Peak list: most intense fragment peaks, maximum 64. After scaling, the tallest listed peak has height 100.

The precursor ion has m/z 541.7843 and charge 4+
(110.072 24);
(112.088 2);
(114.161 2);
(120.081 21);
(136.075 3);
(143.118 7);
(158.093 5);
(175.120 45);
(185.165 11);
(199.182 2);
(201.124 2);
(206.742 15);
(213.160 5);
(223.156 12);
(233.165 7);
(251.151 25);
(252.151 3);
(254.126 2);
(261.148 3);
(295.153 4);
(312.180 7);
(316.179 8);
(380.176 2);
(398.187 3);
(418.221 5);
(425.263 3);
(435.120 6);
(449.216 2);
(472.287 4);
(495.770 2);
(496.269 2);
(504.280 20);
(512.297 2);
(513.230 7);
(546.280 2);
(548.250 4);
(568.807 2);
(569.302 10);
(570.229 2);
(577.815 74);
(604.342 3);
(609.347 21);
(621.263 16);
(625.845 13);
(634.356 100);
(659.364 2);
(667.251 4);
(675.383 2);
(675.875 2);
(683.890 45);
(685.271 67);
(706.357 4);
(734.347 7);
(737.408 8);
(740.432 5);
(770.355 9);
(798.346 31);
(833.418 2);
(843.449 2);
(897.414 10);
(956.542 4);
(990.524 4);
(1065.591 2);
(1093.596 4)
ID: HLM[+15.9949]DGDIVLFNRQPSLHR
Assignment confidence: 99%
Alternatives: none
Modifications: oxidation on M3; Precursor error: +3.4 ppm; Explained intensity: 79%; Cleavages seen: 14 of 17; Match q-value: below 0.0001; Measured neutral mass: 2163.108 Da; Order not shown by the fragments: H1-L2, D4-G5, N11-R12
Peak assignments:
- imm(H), 110.072
- imm(R-17), 112.088
- imm(F), 120.081
- y1-17, 158.093
- y1, 175.120
- internal-IV-28, 185.165
- internal-SL, 201.124
- internal-IV, 213.160
- a2, 223.156
- b2, 251.151
- y2-17, 295.153
- y2, 312.180
- b3-18, 380.176
- b3, 398.187
- internal-FNR, 418.221
- y3, 425.263
- internal-M[+15.9949]DGD, 435.120
- b8^2, 449.216
- y8-17^2, 495.770
- y8-17^2 M+1, 496.269
- y8^2, 504.280
- y4, 512.297
- internal-FNRQ, 546.280
- y9-18^2, 568.807
- y9-17^2, 569.302
- b5, 570.229
- y9^2, 577.815
- y5, 609.347
- b6-64, 621.263
- y10-17^2, 625.845
- y10^2, 634.356
- b6-18, 667.251
- y11-17^2, 675.383
- y11^2, 683.890
- b7-64, 734.347
- y6, 737.408
- y12^2, 740.432
- a7, 770.355
- b7, 798.346
- b8-64, 833.418
- b8, 897.414
- y8-17, 990.524

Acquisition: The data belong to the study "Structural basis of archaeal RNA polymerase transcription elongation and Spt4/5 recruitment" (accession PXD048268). organism=Pyrococcus furiosus. Recorded for this sample: material: His-tag affinity eluate from cell lysate; genotype: His-tagged rpoD (RNA polymerase subunit D); treatment: pulldown bait: His-tagged RNA polymerase; time: 12 hours growth; medium: half-strength SME with yeast extract, peptone, pyruvate; setting: 95 °C, anaerobic. The proteins had been digested by trypsin. For these measurements the instrument was Q Exactive HF.